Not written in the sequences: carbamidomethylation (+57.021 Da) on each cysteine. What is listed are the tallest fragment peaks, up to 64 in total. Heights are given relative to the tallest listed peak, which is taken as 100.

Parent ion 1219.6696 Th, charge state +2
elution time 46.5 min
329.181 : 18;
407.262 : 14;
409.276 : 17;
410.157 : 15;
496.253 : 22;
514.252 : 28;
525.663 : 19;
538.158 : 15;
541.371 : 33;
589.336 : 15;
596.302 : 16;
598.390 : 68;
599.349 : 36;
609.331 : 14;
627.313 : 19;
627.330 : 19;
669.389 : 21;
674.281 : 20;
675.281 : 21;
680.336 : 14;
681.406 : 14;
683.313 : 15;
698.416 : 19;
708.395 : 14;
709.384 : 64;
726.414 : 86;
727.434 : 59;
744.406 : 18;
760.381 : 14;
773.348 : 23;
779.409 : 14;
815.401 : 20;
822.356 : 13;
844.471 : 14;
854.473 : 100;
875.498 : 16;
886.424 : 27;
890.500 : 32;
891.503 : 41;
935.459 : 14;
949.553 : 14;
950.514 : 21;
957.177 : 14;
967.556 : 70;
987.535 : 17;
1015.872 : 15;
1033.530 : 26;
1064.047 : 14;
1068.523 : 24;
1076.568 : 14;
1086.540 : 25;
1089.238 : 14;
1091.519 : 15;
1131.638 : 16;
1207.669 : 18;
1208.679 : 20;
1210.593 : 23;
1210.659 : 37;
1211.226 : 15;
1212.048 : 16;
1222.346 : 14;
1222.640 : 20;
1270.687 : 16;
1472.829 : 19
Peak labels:
- int(GASL), 329.181
- b6-H2O, 496.253
- y5, 541.371
- y6, 598.390
- b7-H2O, 609.331
- a8, 698.416
- b8-NH3, 709.384
- b8, 726.414
- y7, 727.434
- b9, 854.473
- y8, 890.500
- b10-H2O, 949.553
- b10, 967.556
- y11, 1207.669
- y11 M+1, 1208.679
- precursor-H2O²⁺, 1210.659
- b13-H2O, 1270.687
Top hit: LNAGASLVQLYTGFIYEGPALIK
Conf.: 90%
Theoretical neutral mass: 2437.3257 Da
Precursor error: -0.4 ppm
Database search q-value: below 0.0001
Observed mass: 2437.325 Da

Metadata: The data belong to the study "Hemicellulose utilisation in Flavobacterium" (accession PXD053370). Sampled organism(s): Flavobacterium sp. F52. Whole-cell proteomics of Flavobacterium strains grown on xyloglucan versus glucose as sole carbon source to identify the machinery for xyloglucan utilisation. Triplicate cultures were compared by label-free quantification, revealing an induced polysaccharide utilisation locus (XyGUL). Sample conditions: strain: DSM2064 (UW101); material: whole cells; medium: minimal A medium with glucose. Digestion protease: trypsin. MS instrument: Orbitrap Fusion.